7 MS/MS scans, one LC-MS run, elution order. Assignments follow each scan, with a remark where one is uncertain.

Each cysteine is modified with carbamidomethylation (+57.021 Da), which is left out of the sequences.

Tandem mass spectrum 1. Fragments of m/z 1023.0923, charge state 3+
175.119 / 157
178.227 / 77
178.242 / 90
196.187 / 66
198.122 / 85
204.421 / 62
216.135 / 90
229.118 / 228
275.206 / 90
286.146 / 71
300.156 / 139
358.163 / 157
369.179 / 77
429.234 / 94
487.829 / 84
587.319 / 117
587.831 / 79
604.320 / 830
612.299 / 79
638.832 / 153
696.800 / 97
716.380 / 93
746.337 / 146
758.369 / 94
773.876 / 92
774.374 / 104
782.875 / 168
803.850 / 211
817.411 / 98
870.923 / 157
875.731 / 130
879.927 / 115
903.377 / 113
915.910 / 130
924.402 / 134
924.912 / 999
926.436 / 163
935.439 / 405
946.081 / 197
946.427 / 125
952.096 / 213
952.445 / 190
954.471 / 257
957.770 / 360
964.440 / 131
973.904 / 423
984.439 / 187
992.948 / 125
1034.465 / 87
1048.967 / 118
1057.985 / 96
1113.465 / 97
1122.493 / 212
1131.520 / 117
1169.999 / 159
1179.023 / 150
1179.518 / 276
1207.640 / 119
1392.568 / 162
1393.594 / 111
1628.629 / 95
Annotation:
175.119,y1
587.319,y6
716.380,y7
817.411,y8
954.471,y9
1207.640,y11
604.320,y11^2
229.118,b2
300.156,b3
758.369,b7
286.146,y2-NH3
638.832,y12-H3PO4^2
369.179,b4-H2O
612.299,b6-NH3
984.439,b9-H2O
1113.465,b10-H2O
Ranked matches:
- IDASKNEEDEGHSNS(+79.97)S(+79.97)PRHTEAAAAQR	0.40
- IDASKNEEDEGHS(+79.97)NSS(+79.97)PRHTEAAAAQR	0.25
- IDAS(+79.97)KNEEDEGHSNSS(+79.97)PRHTEAAAAQR	0.20
Precursor neutral mass: 3066.255 Da

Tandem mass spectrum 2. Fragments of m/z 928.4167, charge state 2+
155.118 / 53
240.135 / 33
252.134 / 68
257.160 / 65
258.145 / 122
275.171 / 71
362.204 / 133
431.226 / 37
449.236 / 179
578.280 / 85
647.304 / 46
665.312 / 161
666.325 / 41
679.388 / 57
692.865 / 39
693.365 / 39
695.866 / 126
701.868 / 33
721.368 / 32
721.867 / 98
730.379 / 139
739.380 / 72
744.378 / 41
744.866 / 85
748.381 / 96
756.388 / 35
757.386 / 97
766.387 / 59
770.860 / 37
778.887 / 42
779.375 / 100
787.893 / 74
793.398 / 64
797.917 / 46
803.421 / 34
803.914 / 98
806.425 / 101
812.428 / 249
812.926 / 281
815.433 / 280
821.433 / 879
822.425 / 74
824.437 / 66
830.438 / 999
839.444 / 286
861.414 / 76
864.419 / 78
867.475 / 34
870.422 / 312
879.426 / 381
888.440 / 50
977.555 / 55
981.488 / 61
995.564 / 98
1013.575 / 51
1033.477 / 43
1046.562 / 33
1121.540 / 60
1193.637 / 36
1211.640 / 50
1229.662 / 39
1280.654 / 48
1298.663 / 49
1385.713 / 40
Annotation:
275.171,y2
362.204,y3
449.236,y4
578.280,y5
665.312,y6
981.488,y9
744.866,y13^2
257.160,y2-H2O
258.145,y2-NH3
431.226,y4-H2O
647.304,y6-H2O
1121.540,y11-H3PO4
695.866,y13-H3PO4^2
779.375,y14-H3PO4^2
879.426,parent-H3PO4^2
Ranked matches:
- LSS(+79.97)LRAS(+79.97)TSKSESSQK	0.60
- LS(+79.97)SLRAS(+79.97)TSKSESSQK	0.25
Precursor neutral mass: 1854.819 Da

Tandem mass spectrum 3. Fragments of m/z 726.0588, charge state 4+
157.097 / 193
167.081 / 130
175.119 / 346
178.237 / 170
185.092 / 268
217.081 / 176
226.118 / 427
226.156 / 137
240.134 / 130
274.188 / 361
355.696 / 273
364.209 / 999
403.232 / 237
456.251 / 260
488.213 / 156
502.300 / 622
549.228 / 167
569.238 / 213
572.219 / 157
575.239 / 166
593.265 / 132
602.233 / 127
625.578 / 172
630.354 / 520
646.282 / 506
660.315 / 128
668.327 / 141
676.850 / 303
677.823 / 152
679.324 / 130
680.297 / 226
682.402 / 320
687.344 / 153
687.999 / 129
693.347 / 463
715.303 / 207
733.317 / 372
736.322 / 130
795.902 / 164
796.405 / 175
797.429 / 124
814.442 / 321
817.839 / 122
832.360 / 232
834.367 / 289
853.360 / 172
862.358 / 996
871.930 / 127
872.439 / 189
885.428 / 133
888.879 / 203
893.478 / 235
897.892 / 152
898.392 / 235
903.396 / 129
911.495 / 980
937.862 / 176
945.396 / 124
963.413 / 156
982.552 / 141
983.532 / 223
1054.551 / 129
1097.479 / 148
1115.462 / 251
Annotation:
175.119,y1
274.188,y2
403.232,y3
502.300,y4
630.354,y5
364.209,y6^2
814.442,y7
911.495,y8
456.251,y8^2
795.902,y15^2
488.213,b4
575.239,b5
646.282,b6
733.317,b7
862.358,b8
963.413,b9
355.696,y6-NH3^2
797.429,y7-NH3
893.478,y8-H2O
715.303,b7-H2O
945.396,b9-H2O
834.367,a8
157.097,PS-CO internal
167.081,PS-H2O internal
185.092,PS internal
217.081,ES internal
226.118,PQ internal
240.134,AAP internal
796.405,y15^2 M+1
Ranked matches:
- SRDESASETS(+79.97)T(+79.97)PSEHSAAPSPQVEVR	0.30
- SRDESASETST(+79.97)PSEHS(+79.97)AAPSPQVEVR	0.30
- SRDESASETST(+79.97)PS(+79.97)EHSAAPSPQVEVR	0.10
- SRDESASETS(+79.97)TPSEHS(+79.97)AAPSPQVEVR	0.10
Precursor neutral mass: 2900.206 Da

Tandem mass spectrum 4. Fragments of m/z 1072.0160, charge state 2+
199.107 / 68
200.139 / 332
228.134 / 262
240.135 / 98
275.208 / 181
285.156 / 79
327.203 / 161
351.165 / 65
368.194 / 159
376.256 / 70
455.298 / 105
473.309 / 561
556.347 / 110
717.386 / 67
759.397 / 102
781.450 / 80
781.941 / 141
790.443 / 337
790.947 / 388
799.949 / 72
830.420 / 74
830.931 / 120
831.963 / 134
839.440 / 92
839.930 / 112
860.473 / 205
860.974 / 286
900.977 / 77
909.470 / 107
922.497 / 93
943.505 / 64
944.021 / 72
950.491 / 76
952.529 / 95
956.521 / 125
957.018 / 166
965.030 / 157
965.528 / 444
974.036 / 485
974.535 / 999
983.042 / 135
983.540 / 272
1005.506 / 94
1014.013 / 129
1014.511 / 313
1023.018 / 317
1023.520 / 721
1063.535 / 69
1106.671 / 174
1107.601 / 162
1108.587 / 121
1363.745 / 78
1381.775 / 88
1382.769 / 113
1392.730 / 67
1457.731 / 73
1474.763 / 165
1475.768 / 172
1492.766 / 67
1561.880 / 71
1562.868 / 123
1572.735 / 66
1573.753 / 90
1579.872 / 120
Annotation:
275.208,y2
376.256,y3
473.309,y4
1107.601,y9
1392.730,y12
839.440,y15^2
228.134,b2
285.156,b3
455.298,y4-H2O
556.347,y5-H3PO4
1106.671,y10-H3PO4
1381.775,y13-H3PO4
1579.872,y15-H3PO4
790.443,y15-H3PO4^2
830.420,y15-H2O^2
909.470,y17-H3PO4^2
368.194,b4-H3PO4
1572.735,b15-H3PO4
200.139,a2
1023.018,parent-H3PO4^2
327.203,PTK internal
790.947,y15-H3PO4^2 M+1
1023.520,parent-H3PO4^2 M+1
1382.769,y13-H3PO4 M+1
Ranked matches:
- NLGT(+79.97)PTSSTPRPSIT(+79.97)PTKK	0.90
- NLGT(+79.97)PTSSTPRPS(+79.97)ITPTKK	0.05
Calculated mass: 2142.0123 Da
Precursor neutral mass: 2142.017 Da

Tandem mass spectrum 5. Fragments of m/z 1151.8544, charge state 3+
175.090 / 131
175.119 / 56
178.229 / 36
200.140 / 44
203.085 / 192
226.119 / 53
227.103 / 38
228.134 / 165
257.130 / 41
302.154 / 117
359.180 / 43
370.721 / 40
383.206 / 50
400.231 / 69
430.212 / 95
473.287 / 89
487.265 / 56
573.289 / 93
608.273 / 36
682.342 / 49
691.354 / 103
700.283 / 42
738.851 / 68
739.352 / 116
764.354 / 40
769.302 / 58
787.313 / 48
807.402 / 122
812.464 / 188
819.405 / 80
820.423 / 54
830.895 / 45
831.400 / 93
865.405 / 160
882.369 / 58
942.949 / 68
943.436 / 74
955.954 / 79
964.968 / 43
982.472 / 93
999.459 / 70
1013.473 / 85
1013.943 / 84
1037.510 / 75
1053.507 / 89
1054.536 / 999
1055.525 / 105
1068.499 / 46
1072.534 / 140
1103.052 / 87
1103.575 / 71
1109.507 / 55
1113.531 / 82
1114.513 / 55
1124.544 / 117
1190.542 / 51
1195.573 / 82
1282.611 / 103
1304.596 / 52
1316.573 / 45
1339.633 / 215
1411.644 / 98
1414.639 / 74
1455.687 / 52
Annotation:
175.119,y1
400.231,y3
487.265,y4
691.354,y6
819.405,y7
982.472,y8
1053.507,y9
1124.544,y10
1195.573,y11
1282.611,y12
1339.633,y13
738.851,y14^2
830.895,y16^2
203.085,b2
302.154,b3
430.212,b4
383.206,y3-NH3
865.405,y17-H3PO4^2
1411.644,b13-NH3
175.090,a2
739.352,y14^2 M+1
Ranked matches:
- AMVQVSDQTMHSIPTS(+79.97)PSHGSAAAYQGFSPQR	0.90
Calculated mass: 3452.5279 Da
Precursor neutral mass: 3452.541 Da

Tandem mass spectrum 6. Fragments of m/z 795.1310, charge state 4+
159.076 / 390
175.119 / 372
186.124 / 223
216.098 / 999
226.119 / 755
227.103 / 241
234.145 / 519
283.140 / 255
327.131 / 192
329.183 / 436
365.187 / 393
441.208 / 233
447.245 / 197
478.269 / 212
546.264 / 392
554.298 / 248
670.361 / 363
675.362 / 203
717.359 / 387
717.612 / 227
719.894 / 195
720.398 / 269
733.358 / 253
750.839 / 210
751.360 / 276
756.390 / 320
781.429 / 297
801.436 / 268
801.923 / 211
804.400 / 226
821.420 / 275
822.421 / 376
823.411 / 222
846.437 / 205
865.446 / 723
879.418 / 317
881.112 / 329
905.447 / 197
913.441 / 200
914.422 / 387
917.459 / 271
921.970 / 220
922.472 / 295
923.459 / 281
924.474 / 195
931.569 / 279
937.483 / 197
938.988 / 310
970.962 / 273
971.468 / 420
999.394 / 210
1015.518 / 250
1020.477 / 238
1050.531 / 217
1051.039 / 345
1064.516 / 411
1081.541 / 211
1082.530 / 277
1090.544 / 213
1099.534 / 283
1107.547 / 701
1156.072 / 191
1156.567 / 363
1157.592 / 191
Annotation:
234.145,y2
365.187,y3
478.269,y4
159.076,b2
216.098,b3
441.208,b5
905.447,y8-H3PO4
914.422,y16-H3PO4^2
970.962,y17-H3PO4^2
1099.534,y20-H3PO4^2
1156.072,y21-H3PO4^2
865.446,b9-NH3
226.119,AGP internal
283.140,GPQ internal
329.183,SQL internal
971.468,y17-H3PO4^2 M+1
1156.567,y21-H3PO4^2 M+1
Ranked matches:
- SAGPQSQLLASVIAEKSRS(+79.97)PSTES(+79.97)QLMSK	0.40
- SAGPQSQLLASVIAEKS(+79.97)RS(+79.97)PSTESQLMSK	0.30
- SAGPQSQLLASVIAEKS(+79.97)RSPSTES(+79.97)QLMSK	0.10
- SAGPQSQLLASVIAEKSRSPS(+79.97)TES(+79.97)QLMSK	0.10
Precursor neutral mass: 3176.495 Da

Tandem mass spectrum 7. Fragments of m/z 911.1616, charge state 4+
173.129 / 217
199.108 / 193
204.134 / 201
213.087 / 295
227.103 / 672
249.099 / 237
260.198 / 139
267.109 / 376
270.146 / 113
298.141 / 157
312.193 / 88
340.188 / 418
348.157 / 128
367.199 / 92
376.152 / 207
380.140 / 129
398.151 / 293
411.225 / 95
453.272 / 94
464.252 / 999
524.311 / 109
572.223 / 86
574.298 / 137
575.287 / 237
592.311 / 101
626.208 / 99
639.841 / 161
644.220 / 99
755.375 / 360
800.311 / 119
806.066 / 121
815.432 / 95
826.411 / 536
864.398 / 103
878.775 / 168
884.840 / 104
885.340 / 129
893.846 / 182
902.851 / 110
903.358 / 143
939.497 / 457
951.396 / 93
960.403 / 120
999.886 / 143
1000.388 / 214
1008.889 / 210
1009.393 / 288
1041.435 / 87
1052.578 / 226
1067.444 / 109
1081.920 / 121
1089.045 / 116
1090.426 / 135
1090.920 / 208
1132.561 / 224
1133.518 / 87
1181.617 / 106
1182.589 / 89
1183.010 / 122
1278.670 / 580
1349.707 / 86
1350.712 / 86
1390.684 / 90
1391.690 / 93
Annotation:
204.134,y2
367.199,y3
464.252,y4
592.311,y5
755.375,y6
826.411,y7
939.497,y8
1052.578,y9
1181.617,y10
1278.670,y11
639.841,y11^2
1349.707,y12
267.109,b2
398.151,b3
644.220,b5
800.311,b7
902.851,b15^2
1008.889,b17^2
1090.426,b18^2
575.287,y5-NH3
249.099,b2-H2O
380.140,b3-H2O
626.208,b5-H2O
893.846,b15-H2O^2
999.886,b17-H2O^2
1000.388,b17-NH3^2
1041.435,b18-H3PO4^2
1081.920,b18-NH3^2
199.108,PE-CO internal
213.087,PD internal
227.103,PE internal
298.141,APE internal
340.188,PEI internal
376.152,PDY internal
411.225,IAPE internal
453.272,PEII internal
524.311,PEIIA internal
903.358,b15^2 M+1
1009.393,b17^2 M+1
1090.920,b18^2 M+1
1350.712,y12 M+1
Ranked matches:
- EHMMDGVTTRTFCGT(+79.97)PDYIAPEIIAYQPYGK	0.35
- EHMMDGVT(+79.97)TRTFCGTPDYIAPEIIAYQPYGK	0.25
- EHMMDGVTTRT(+79.97)FCGTPDYIAPEIIAYQPYGK	0.20
- EHMMDGVTT(+79.97)RTFCGTPDYIAPEIIAYQPYGK	0.20
Precursor neutral mass: 3640.617 Da

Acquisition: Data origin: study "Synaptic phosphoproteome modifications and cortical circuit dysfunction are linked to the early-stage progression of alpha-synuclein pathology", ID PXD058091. Species of origin: Mus musculus. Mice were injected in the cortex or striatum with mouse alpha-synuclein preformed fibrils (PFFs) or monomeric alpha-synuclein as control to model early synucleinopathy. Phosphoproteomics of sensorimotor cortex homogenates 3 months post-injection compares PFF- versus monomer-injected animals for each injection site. Enzyme used for proteolysis: trypsin. Which instrument and fragmentation? Orbitrap Fusion Lumos and HCD.